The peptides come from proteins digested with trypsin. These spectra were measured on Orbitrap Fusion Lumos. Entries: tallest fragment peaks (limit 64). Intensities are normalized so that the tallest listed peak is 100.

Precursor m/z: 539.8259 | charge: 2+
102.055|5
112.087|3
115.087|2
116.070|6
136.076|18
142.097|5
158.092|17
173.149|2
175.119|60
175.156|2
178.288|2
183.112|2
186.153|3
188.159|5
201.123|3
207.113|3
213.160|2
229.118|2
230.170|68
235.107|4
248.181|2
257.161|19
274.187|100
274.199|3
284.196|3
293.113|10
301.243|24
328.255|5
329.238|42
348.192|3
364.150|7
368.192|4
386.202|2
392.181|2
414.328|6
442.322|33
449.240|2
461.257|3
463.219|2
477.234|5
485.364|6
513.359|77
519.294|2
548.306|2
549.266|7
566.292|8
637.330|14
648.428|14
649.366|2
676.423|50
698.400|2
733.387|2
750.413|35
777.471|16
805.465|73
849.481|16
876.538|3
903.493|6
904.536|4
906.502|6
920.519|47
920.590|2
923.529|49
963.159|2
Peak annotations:
102.055 immonium E
112.087 immonium R-NH3
136.076 immonium Y
158.092 y1-NH3
175.119 y1
201.123 internal-EV-CO
207.113 internal-AY-CO
229.118 internal-EV
230.170 tag ion
235.107 internal-AY
257.161 y2-NH3
274.187 y2
293.113 internal-YE
301.243 a1
329.238 b1
348.192 internal-LAY
364.150 internal-AYE
386.202 y3-NH3
392.181 internal-YEV
414.328 a2
442.322 b2
463.219 internal-AYEV
477.234 internal-LAYE
485.364 a3
513.359 b3
549.266 y4-NH3
566.292 y4
637.330 y5
648.428 a4
676.423 b4
733.387 y6-NH3
750.413 y6
777.471 a5
805.465 b5
876.538 a6
904.536 b6
Peptide call: [TMT6plex]-VLAYEVR, probability 70% / [TMT6plex]-VIAYEVR, probability 25%